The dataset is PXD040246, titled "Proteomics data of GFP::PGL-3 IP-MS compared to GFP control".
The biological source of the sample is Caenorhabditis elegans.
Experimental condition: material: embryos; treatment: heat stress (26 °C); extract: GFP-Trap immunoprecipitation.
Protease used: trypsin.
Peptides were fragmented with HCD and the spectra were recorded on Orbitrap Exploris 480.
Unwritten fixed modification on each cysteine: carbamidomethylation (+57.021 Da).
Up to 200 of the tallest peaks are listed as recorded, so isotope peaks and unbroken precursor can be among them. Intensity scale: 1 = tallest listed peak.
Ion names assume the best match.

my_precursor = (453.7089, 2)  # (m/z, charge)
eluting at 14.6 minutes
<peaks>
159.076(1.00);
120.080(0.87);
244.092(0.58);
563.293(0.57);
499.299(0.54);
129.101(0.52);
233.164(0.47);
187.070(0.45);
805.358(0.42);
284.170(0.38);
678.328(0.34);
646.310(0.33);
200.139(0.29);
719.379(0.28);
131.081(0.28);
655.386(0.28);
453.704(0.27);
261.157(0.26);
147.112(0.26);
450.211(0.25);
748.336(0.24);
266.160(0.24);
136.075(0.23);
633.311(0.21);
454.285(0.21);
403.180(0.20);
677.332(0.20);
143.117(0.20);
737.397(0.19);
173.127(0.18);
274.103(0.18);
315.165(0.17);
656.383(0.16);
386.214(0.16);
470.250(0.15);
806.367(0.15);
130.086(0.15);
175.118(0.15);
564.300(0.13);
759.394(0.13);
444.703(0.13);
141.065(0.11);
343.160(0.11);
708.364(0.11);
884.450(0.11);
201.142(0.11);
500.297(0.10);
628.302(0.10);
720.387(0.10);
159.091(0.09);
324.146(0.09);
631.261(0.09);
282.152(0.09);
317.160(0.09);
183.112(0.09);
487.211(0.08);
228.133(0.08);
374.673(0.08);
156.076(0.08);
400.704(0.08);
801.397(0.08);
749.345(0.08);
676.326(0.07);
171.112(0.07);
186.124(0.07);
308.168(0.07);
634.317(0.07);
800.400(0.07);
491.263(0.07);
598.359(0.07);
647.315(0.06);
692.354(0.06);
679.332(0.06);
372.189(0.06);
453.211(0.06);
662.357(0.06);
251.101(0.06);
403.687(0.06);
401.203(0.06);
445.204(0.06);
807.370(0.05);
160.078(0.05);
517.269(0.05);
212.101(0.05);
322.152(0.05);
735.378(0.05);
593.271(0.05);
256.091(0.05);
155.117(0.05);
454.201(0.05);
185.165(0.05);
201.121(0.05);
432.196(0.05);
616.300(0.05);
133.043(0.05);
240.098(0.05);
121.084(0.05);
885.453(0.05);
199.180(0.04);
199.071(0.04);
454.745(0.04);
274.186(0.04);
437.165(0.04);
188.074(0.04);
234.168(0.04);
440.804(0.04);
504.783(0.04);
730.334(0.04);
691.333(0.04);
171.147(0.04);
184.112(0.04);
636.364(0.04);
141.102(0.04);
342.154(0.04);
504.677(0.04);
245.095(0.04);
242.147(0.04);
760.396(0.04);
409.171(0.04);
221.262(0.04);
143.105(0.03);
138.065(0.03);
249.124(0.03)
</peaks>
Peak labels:
m/z 147.112: y1
m/z 284.170: y2
m/z 470.250: y3
m/z 633.311: y4
m/z 317.160: y4^2+
m/z 748.336: y5
m/z 374.673: y5^2+
m/z 805.358: y6
m/z 403.180: y6^2+
m/z 159.076: b2
m/z 274.103: b3
m/z 437.165: b4
m/z 129.101: y1-H2O
m/z 130.086: y1-NH3
m/z 266.160: y2-H2O
m/z 730.334: y5-H2O
m/z 141.065: b2-H2O
m/z 256.091: b3-H2O
m/z 131.081: a2
m/z 409.171: a4
m/z 444.703: precursor-H2O^2+
m/z 453.704: precursor^2+
m/z 136.075: immonium Y
m/z 159.091: immonium W
m/z 160.078: b2 13C
m/z 445.204: precursor-H2O^2+ 13C
m/z 634.317: y4 13C
m/z 749.345: y5 13C
m/z 806.367: y6 13C
m/z 807.370: y6 13C2
Sequence: TGDYWHK
Assignment confidence: 99%
Modifications: none
Formula: C42H55N11O12
Monoisotopic mass: 905.4032 Da
Precursor error: +0.1 ppm
Explained intensity: 34%
Bonds covered: 6 of 6
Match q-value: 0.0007
Species: Caenorhabditis elegans
Observed mass: 905.403 Da
Residues the ladder does not order: none